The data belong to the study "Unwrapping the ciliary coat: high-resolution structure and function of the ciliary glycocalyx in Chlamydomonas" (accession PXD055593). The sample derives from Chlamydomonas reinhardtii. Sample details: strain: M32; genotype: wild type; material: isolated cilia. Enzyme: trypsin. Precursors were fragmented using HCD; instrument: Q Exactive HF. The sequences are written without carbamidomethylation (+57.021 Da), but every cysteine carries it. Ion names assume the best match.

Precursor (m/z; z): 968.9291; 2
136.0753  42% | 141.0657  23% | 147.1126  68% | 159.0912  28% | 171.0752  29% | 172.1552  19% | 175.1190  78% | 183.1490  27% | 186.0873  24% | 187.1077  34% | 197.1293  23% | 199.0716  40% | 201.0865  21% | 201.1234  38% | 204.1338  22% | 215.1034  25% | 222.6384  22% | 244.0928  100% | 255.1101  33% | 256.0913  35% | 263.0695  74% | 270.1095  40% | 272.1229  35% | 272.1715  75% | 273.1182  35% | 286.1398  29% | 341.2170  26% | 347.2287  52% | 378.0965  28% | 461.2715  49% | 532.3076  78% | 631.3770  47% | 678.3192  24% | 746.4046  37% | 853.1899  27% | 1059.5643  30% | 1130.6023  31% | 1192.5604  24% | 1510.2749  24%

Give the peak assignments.
ion	m/z
y1	147.1126
y3	347.2287
y4	461.2715
y5	532.3076
y6	631.3770
y7	746.4046
y10	1059.5643
y11	1130.6023
b3	244.0928
internal ANS-18	255.1101
internal AAE	272.1229
internal ANS	273.1182
internal DVA	286.1398
internal DM[+15.9949]D	378.0965

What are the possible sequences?
1) AGDM[+15.9949]DDDAAEAIDVANSLK | 0.99

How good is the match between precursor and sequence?
The calculated m/z is 968.9257, so the error is +3.6 ppm.

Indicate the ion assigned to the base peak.
The ion observed at m/z 244.0928 is b3. It represents the first 3 residues (AGD), charge 1+.